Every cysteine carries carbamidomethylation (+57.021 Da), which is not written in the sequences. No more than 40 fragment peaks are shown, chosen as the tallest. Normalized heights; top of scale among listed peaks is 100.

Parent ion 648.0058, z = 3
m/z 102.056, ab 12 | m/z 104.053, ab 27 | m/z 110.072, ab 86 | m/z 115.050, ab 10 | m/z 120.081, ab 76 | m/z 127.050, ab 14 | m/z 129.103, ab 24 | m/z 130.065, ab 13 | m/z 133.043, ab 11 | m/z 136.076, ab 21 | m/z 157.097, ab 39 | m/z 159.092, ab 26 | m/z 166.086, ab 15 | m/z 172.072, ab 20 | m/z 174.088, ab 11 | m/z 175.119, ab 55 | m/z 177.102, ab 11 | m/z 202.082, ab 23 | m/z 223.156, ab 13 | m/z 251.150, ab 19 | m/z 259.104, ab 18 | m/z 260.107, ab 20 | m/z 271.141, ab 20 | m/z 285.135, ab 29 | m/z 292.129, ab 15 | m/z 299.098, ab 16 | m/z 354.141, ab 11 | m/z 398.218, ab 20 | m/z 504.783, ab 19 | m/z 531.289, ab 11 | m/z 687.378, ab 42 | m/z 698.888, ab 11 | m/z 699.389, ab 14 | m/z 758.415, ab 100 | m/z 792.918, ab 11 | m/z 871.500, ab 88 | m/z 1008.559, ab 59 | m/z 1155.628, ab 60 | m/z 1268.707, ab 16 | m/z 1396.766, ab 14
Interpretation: VGNSGMGAIFHLAGVNIER - 0.99
Calculated mass: 1940.9891 Da
Share of listed intensity explained: 85%
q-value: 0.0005
Precursor neutral mass: 1940.996 Da
What each peak is: 102.056: Imm-E, 104.053: Imm-M, 110.072: Imm-H, 120.081: Imm-F, 129.103: a2, 157.097: b2, 172.072: internal GN, 174.088: internal NS-CO, 175.119: y1, 202.082: internal NS, 223.156: internal HL-CO, 251.150: internal HL, 259.104: internal GNS, 260.107: internal MGA, 271.141: b3, 285.135: internal FH, 398.218: internal IFH, 504.783: y9(2+), 531.289: y4, 687.378: y6, 698.888: y13(2+), 699.389: y13(2+) iso1, 758.415: y7, 792.918: y15(2+), 871.500: y8, 1008.559: y9, 1155.628: y10, 1268.707: y11, 1396.766: y13

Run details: Enzyme used for proteolysis: trypsin. The measurements were made on Q Exactive.